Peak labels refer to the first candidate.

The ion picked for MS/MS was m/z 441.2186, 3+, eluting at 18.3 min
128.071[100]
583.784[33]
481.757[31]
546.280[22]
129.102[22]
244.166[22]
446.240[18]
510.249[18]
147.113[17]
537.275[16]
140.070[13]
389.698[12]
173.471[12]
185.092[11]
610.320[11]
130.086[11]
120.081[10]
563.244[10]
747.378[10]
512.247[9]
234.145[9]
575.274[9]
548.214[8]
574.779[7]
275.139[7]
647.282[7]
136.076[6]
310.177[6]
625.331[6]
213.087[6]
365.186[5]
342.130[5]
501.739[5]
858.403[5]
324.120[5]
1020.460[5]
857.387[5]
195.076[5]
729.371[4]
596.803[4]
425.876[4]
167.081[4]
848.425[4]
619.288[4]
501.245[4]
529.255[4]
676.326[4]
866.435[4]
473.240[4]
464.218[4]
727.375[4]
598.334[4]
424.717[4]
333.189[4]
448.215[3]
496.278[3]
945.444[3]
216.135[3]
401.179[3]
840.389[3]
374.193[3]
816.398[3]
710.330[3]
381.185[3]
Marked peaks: 129.102 [y1-H2O], 130.086 [y1-NH3], 147.113 [y1], 213.087 [b2-H2O], 216.135 [y2-H2O], 234.145 [y2], 342.130 [b3-H2O], 365.186 [y3], 381.185 [y6-NH3++], 389.698 [y6++], 446.240 [y7++], 473.240 [y8-NH3++], 481.757 [y8++], 537.275 [y9-H2O++], 546.280 [y9++], 596.803 [y10++]
Proposed peptide: ETEALRQEMSK
Match probability: 99%
Other candidates: n/a
Calculated monoisotopic mass: 1320.6344 Da
Precursor error: -0.3 ppm
Share of listed intensity explained: 31%
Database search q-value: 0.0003
Precursor neutral mass: 1320.634 Da
Stretches of unproven order: R6-E8

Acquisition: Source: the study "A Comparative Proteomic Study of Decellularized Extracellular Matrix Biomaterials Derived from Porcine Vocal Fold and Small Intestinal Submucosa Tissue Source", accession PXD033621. The sample material stems from Sus scrofa. Conditions of this sample: material: vocal fold; treatment: native (not decellularized). Digest: trypsin. Instrument of acquisition: Orbitrap Fusion.